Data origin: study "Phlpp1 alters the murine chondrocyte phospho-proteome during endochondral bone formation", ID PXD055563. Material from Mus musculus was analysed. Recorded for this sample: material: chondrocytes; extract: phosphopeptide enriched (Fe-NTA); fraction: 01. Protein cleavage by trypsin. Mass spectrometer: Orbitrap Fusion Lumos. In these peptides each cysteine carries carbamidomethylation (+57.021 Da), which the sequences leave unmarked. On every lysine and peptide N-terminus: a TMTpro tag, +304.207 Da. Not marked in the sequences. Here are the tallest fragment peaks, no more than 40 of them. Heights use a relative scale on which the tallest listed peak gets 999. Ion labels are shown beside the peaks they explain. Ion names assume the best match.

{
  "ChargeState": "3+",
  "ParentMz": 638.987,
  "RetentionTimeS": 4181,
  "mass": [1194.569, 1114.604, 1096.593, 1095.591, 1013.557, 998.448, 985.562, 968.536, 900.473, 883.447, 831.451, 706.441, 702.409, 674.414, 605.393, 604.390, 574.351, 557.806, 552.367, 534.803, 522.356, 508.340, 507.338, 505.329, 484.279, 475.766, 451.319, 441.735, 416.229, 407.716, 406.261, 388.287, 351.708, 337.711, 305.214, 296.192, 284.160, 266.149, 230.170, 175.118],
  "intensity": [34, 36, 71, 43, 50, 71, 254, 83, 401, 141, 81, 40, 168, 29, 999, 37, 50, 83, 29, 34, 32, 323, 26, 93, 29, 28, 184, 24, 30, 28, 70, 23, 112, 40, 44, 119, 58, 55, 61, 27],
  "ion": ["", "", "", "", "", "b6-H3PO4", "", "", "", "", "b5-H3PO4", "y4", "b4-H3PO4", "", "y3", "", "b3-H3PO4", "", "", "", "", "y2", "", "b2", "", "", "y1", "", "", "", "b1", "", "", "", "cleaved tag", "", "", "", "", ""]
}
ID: TVS[+79.9663]QES[+79.9663]LTPGK
Confidence: confident
Mods: phosphorylation on S3 and phosphorylation on S6; Formula: C64[13C]14H135N15[15N]4O31P2; Share of listed intensity explained: 51%; Backbone bonds with an ion: 6 of 10; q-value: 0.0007; Protein: Nexilin (Nexn, Q7TPW1); Position in protein: 294-304; Protein's organism: Mus musculus; Observed mass: 1913.939 Da